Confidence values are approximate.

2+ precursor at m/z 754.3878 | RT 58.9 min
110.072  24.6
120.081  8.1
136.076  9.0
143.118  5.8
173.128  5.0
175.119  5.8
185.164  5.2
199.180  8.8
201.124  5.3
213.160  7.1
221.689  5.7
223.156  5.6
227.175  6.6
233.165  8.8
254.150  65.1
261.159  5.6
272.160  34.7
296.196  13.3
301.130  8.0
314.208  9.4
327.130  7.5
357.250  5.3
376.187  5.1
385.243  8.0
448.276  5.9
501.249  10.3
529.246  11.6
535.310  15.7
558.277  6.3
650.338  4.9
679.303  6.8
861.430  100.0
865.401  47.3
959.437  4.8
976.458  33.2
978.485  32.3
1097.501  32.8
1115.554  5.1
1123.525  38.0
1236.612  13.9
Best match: ASILFDPNDSSTLK
Match confidence: 0.99
Monoisotopic mass: 1506.7566 Da
Explained intensity: 64%
Protein match: UDP-glucuronosyltransferase 2B10 (UGT2B10, P36537)
Location: 59-72
Assignments: y4+ (448.276) | y5+ (535.310) | y6+ (650.338) | y8+ (861.430) | y9+ (976.458) | y10+ (1123.525) | y11+ (1236.612) | b3+ (272.160) | b4+ (385.243) | y9-NH3+ (959.437) | b3-H2O+ (254.150) | a4+ (357.250) | SI-CO internal (173.128) | IL-CO internal (199.180) | SI internal (201.124) | IL internal (227.175) | LF-CO internal (233.165) | LF internal (261.159) | SIL-H2O internal (296.196) | SIL internal (314.208) | DPN internal (327.130) | LFD internal (376.187) | imm F (120.081)

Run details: The sample was prepared from Homo sapiens. Conditions of this sample: material: liver tissue; method: LC-MS/MS, Q Exactive HF. The technique used to fragment the peptides was HCD.